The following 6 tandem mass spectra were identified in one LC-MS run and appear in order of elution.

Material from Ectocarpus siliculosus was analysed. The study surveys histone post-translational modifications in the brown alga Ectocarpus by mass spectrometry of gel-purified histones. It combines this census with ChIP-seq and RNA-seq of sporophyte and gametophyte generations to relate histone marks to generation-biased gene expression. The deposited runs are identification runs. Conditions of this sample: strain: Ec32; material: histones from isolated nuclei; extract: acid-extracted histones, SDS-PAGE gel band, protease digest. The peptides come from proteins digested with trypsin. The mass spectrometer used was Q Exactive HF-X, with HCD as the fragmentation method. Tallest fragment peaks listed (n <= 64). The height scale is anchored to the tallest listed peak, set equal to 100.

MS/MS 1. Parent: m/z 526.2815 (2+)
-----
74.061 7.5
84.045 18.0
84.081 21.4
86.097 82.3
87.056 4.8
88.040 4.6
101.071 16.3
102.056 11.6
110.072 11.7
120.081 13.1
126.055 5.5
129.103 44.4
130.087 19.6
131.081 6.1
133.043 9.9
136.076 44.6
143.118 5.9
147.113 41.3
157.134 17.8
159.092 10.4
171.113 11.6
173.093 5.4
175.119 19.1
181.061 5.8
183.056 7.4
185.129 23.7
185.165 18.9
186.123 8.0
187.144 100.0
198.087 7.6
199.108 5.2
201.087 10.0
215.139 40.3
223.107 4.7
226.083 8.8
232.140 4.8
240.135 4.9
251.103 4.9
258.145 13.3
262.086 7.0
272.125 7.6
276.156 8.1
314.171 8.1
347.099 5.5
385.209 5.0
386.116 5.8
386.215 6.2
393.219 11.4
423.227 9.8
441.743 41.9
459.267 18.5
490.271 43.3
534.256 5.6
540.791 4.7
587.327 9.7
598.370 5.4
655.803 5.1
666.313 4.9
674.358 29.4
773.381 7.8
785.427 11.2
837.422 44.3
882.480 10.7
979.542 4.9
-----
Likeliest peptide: TLYSQGGIGR
Probability: 0.99
Alternatives: none
Modified residues: none
Monoisotopic mass: 1050.5458 Da
Matched intensity: 43%
Fragment ions:
187.14 → a(2)
86.10 → immonium L/I
136.08 → immonium Y
837.42 → y(8)
215.14 → b(2)
674.36 → y(7)
175.12 → y(1)
459.27 → y(5)
84.05 → immonium Q-NH3
101.07 → immonium Q
587.33 → y(6)
74.06 → a(1)
232.14 → y(2)

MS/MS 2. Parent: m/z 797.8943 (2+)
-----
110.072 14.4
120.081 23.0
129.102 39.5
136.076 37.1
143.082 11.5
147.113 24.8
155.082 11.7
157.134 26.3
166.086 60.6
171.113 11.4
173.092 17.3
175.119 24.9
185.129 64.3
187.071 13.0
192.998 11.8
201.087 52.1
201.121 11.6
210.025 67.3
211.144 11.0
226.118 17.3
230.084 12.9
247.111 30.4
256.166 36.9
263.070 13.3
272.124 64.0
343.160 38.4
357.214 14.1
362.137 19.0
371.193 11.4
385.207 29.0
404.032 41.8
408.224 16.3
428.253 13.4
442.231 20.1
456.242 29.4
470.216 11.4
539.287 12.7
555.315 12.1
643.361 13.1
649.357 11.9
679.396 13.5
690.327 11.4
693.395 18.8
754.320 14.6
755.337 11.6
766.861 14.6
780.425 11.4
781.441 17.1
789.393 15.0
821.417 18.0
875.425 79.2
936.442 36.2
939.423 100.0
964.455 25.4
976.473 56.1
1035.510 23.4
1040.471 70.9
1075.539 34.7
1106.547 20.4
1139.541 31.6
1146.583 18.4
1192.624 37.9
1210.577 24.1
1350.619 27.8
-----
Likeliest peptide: LAAEAVTPEYVEM(+15.99)R
Probability: 0.99
Alternatives: none
Modified residues: oxidation on M13
Monoisotopic mass: 1593.7709 Da
Matched intensity: 48%
Fragment ions:
939.42 → y(7)
875.43 → y(7)-CH4SO
1040.47 → y(8)
185.13 → b(2)
272.12 → int. AAE
976.47 → y(8)-CH4SO
343.16 → int. AAEA
136.08 → immonium Y
256.17 → b(3)
1075.54 → y(9)-CH4SO
1139.54 → y(9)
456.24 → b(5)
385.21 → b(4)
157.13 → a(2)
175.12 → y(1)
1210.58 → y(10)
1146.58 → y(10)-CH4SO
357.21 → a(4)
428.25 → a(5)
555.32 → b(6)
470.22 → y(7)²⁺
371.19 → int. AEAV

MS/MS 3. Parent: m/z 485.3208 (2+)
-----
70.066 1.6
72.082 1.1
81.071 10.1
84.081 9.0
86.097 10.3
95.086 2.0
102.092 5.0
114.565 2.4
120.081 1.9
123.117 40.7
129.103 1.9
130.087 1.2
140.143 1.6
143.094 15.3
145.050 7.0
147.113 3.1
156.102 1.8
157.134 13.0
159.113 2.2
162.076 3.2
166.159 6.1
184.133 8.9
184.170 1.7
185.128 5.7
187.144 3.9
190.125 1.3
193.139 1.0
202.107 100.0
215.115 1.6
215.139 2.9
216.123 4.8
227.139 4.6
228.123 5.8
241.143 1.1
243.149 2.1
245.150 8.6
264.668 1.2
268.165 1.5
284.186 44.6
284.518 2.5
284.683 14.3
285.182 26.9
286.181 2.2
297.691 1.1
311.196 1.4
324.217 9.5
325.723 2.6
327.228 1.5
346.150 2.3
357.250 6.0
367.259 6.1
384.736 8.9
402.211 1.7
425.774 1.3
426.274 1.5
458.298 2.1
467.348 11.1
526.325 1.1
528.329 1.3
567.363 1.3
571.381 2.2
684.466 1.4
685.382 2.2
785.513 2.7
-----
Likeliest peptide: ALTLLTPIK
Probability: 0.90
Alternatives: none
Modified residues: none
Monoisotopic mass: 968.6270 Da
Matched intensity: 13%
Fragment ions:
157.13 → a(2)
86.10 → immonium L/I
84.08 → immonium K-NH3
357.25 → y(3)
185.13 → b(2)
147.11 → y(1)
785.51 → y(7)
571.38 → y(5)
458.30 → y(4)
129.10 → y(1)-H2O
70.07 → immonium P
268.17 → b(3)-H2O
684.47 → y(6)
130.09 → y(1)-NH3

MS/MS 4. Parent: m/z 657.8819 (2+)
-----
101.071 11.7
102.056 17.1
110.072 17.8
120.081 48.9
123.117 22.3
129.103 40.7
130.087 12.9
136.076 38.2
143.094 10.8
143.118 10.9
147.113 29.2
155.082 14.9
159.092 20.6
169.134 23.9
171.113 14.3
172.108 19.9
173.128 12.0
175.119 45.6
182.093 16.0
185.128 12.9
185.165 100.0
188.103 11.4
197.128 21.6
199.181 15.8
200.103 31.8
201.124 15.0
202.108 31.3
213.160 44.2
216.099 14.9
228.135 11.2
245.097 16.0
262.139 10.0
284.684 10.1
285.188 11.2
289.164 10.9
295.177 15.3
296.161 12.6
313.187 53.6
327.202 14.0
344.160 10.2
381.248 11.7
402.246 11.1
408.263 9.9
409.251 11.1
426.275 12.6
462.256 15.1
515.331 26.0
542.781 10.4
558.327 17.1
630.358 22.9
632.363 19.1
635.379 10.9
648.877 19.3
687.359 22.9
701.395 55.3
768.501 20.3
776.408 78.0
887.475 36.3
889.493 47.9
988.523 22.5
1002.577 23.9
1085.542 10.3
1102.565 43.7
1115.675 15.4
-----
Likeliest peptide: QALLLGMTNVVR
Probability: 0.90
Alternatives: none
Modified residues: none
Monoisotopic mass: 1313.7489 Da
Matched intensity: 27%
Fragment ions:
776.41 → y(7)
313.19 → b(3)
889.49 → y(8)
175.12 → y(1)
200.10 → b(2)
1002.58 → y(9)
172.11 → a(2)
648.88 → precursor-H2O²⁺
182.09 → b(2)-H2O
295.18 → b(3)-H2O
296.16 → b(3)-NH3
426.28 → b(4)
101.07 → a(1)
408.26 → b(4)-H2O
Likely interfering peptide: VINTWADIINR, charge 2, m/z 657.86; its peaks: b(2) 213.16, y(2) 289.16, b(3) 327.20, y(3) 402.25, y(4) 515.33, y(5) 630.36, y(6) 701.40, y(7) 887.48, y(8) 988.52, y(9) 1102.57

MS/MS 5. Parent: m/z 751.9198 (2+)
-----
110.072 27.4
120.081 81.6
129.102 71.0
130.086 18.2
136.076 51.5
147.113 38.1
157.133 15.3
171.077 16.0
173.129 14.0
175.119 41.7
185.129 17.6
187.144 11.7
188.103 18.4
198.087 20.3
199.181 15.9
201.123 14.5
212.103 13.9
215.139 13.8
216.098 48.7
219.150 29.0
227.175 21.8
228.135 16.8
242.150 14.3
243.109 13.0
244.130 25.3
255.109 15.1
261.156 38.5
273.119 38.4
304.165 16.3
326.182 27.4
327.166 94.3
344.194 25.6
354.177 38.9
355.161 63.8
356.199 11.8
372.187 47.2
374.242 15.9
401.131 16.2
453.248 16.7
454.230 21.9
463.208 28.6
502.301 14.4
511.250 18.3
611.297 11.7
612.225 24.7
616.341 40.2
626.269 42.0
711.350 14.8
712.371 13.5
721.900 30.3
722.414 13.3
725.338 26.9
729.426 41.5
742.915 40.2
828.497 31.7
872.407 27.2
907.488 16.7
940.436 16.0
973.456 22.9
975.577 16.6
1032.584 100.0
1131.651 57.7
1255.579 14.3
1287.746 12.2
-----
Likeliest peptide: QSGVVGFVINQLNK
Probability: 0.99
Alternatives: none
Modified residues: none
Monoisotopic mass: 1501.8253 Da
Matched intensity: 58%
Fragment ions:
1032.58 → y(9)
120.08 → immonium F
129.10 → y(1)-H2O
355.16 → b(4)-NH3
1131.65 → y(10)
216.10 → b(2)
372.19 → b(4)
729.43 → y(6)
616.34 → y(5)
742.92 → precursor-H2O²⁺
354.18 → b(4)-H2O
261.16 → y(2)
273.12 → b(3)
147.11 → y(1)
828.50 → y(7)
344.19 → a(4)
244.13 → y(2)-NH3
454.23 → b(5)-NH3
198.09 → b(2)-H2O
188.10 → a(2)
511.25 → b(6)-NH3
130.09 → y(1)-NH3
228.14 → int. IN
453.25 → b(5)-H2O
304.17 → int. VGF
374.24 → y(3)
255.11 → b(3)-H2O
502.30 → y(4)
242.15 → int. QL
243.11 → int. NQ
1287.75 → y(12)

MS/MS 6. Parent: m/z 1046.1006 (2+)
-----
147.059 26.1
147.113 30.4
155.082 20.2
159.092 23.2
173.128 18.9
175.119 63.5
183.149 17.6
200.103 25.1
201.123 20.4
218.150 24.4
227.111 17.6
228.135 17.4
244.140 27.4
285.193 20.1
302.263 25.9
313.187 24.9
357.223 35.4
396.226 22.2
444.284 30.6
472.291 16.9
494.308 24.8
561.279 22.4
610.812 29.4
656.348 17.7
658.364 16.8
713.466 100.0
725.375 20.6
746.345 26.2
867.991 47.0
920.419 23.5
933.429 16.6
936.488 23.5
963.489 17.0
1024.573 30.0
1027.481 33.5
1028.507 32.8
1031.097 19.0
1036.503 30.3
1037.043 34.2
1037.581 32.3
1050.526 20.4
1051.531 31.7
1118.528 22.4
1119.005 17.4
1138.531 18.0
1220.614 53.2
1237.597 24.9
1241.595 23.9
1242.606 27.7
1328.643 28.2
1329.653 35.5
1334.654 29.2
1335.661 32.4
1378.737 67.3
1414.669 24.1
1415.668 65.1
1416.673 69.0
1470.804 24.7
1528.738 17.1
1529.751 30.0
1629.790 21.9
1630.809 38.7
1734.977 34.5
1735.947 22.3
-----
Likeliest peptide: SRLPPTVLAAQEDALLALGR
Probability: 0.90
Alternatives: none
Modified residues: none
Monoisotopic mass: 2090.1848 Da
Matched intensity: 23%
Fragment ions:
713.47 → y(7)
1378.74 → b(13)
175.12 → y(1)
867.99 → y(17)²⁺
357.22 → b(3)
1734.98 → y(17)
1037.58 → precursor-NH3²⁺
244.14 → b(2)
227.11 → b(2)-NH3